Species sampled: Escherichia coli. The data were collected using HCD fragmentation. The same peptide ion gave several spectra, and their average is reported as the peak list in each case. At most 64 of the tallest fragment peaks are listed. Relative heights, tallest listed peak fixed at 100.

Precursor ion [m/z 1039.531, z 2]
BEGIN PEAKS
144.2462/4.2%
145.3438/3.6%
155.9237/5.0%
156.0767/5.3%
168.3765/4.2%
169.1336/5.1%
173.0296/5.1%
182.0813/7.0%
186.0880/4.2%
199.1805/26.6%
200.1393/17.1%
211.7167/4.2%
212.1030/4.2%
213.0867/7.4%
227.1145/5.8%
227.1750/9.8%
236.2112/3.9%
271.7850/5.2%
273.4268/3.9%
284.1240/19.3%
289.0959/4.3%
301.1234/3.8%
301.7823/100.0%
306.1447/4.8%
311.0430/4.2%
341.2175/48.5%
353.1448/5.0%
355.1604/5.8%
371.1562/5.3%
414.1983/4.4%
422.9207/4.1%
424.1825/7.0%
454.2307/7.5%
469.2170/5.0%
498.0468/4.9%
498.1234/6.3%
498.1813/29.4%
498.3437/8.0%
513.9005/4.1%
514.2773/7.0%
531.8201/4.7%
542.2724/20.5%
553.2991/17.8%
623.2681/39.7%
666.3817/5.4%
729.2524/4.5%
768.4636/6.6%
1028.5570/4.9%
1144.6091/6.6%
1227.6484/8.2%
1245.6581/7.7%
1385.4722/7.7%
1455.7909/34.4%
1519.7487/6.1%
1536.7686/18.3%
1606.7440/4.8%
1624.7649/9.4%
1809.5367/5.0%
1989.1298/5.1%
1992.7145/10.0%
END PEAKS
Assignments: 182.0813: y1 +Y; 623.2681: y6; 1624.7649: y15; 227.1750: b2 +II; 341.2175: b3 +N; 1144.6091: b10; 1245.6581: b11 +T; 1455.7909: b13 +PL; 1606.7440: y15-18; 1227.6484: b11-18; 199.1805: a2; 284.1240: PDA internal; 371.1562: PDAS internal
Candidate peptides:
1. IINITSVHEHTPLPDASAY, probability 90%
Modifications: none; Elemental formula: C93H144N24O30; Calculated mass: 2077.0480 Da; Share of listed intensity explained: 35%; Bond coverage: 7 of 18; Protein match: Uncharacterized oxidoreductase YohF (yohF, P33368); Protein positions: 135-153; Protein's organism: Escherichia coli; Order taken from the database: T5-H10, P12-L13, P14-A18